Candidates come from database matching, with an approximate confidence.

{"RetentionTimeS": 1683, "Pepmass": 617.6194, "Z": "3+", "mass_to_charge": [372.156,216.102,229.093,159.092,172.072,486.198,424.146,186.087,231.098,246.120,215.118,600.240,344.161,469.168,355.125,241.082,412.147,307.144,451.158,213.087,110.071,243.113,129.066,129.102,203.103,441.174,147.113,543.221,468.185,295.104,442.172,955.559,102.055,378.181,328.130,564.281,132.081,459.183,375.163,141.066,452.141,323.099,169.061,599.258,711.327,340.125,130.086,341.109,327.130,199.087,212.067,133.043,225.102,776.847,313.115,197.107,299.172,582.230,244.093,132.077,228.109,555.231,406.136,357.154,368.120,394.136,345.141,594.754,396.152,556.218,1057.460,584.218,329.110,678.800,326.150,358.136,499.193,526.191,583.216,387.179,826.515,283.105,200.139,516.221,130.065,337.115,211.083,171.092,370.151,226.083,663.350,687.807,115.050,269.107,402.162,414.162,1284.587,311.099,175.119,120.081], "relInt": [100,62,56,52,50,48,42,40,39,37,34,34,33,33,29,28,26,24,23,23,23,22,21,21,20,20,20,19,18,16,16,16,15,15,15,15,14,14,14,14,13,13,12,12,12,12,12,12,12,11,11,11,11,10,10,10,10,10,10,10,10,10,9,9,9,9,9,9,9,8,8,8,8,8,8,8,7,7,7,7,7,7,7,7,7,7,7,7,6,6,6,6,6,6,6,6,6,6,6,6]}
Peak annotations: [(147.113, "y1"), (307.144, "y2"), (378.181, "y3"), (564.281, "y5"), (663.350, "y6"), (1057.460, "y10"), (1284.587, "y12"), (711.327, "y13^2"), (776.847, "y14^2"), (186.087, "b2"), (299.172, "b3"), (594.754, "b11^2"), (687.807, "b13^2"), (129.102, "y1-H2O"), (130.086, "y1-NH3"), (169.061, "b2-NH3"), (678.800, "b13-H2O^2"), (102.055, "Imm-E"), (110.071, "Imm-H"), (133.043, "Imm-C(cam)")]
Ranking:
- ANLMHNLGGEEVSVAC(+57.02)K with a sodium ion in place of a proton (+21.982 Da) (unlocalised) | tentative, 40%

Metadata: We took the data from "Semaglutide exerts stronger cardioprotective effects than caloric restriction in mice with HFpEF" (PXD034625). Sample origin: Mus musculus. Proteins from plasma digested with trypsin, peptides fractionated offline (Dionex Ultimate 3000), separated by Easy-nLC 1200 and measured on Orbitrap Exploris 480 or Q Exactive HF; DDA library runs, DIA for samples. Sample conditions: material: blood plasma. Proteolytic enzyme: trypsin. Precursor fragmentation: HCD.